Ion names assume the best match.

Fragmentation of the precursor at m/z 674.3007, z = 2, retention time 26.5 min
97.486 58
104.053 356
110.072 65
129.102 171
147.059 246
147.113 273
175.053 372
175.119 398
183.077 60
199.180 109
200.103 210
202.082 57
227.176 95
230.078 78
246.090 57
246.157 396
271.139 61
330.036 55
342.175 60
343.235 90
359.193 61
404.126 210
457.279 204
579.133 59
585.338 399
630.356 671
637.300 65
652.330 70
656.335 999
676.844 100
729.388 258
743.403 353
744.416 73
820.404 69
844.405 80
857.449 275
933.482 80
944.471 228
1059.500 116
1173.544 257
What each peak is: 147.113 -> y1 +K, 343.235 -> y3 +PV, 457.279 -> y5 +GG, 585.338 -> y7 +GA, 743.403 -> y9 +SA, 857.449 -> y10 +N, 944.471 -> y11 +S, 1059.500 -> y12 +D, 1173.544 -> y13 +N, 175.053 -> b1 +(carb)-M, 404.126 -> b3 +ND, 129.102 -> y1-H2O, 147.059 -> a1, 200.103 -> AGA internal, 202.082 -> SN internal, 230.078 -> ND internal, 104.053 -> imm M
Leading candidate: (carb)-MNDSNSAGAGGPVK
Conf.: 0.99
Monoisotopic mass: 1346.5885 Da; Precursor mass error: -1.2 ppm; Intensity explained: 49%; Protein match: Ras-related protein Rab-8B (RAB8B, Q92930); Location: 177-190; Neutral mass: 1346.587 Da

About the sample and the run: Source species: Homo sapiens. Recorded for this sample: strain: U2OS; treatment: hydroxyurea; time: 24 h; extract: His10-SUMO-2 conjugate purification (denaturing). The digestion used trypsin. Frag. method: HCD.